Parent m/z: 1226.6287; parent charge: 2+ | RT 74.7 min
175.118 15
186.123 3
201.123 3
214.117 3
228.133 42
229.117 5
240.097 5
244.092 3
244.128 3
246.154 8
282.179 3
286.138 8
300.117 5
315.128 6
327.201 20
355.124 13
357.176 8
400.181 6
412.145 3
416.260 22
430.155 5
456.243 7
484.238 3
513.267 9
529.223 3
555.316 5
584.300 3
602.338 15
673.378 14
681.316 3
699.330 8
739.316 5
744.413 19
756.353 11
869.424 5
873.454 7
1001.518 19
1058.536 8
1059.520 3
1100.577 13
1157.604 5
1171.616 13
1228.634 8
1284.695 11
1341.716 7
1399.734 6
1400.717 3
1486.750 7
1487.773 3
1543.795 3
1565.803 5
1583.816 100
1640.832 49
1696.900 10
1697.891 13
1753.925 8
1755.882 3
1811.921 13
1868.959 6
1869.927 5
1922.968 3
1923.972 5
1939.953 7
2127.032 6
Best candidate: INVE(cam)QDLPSDLAVQEAAWGLAR
Conf.: 0.50
Runners-up: INVEQD(cam)LPSDLAVQEAAWGLAR (prob. 0.25); none of these (prob. 0.25)
Assigned peaks under the best match: 175.118 is y1 | 246.154 is y2 | 416.260 is y4 | 602.338 is y5 | 673.378 is y6 | 744.413 is y7 | 873.454 is y8 | 1001.518 is y9 | 1100.577 is y10 | 1171.616 is y11 | 1284.695 is y12 | 1399.734 is y13 | 1486.750 is y14 | 1583.816 is y15 | 1696.900 is y16 | 1811.921 is y17 | 1939.953 is y18 | 228.133 is b2 | 327.201 is b3 | 513.267 is b4 | 756.353 is b6 | 869.424 is b7 | 1565.803 is y15-H2O | 1922.968 is y18-NH3 | 739.316 is b6-NH3 | 186.123 is int(NV-CO) | 201.123 is int(DL-CO) | 214.117 is int(NV) | 229.117 is int(DL) | 244.092 is int(QD) | 286.138 is int(VE(cam)) | 300.117 is int(PSD) | 315.128 is int(E(cam)Q) | 357.176 is int(QDL) | 400.181 is int(NVE(cam)) | 412.145 is int(E(cam)QD-H2O) | 430.155 is int(E(cam)QD) | 484.238 is int(PSDLA) | 529.223 is int(VE(cam)QD) | 1697.891 is y16 isotope | 1923.972 is y18-NH3 isotope

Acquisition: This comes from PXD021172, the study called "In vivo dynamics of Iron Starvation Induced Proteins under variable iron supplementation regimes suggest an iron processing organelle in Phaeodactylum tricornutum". Organism: Phaeodactylum tricornutum. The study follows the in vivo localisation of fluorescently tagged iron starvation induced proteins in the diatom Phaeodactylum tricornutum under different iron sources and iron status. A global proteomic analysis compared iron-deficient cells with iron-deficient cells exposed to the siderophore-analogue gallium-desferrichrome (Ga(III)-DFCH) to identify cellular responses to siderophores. Sample conditions: material: cells. Enzymatic digestion was performed using trypsin. Source instrument: Q Exactive Plus.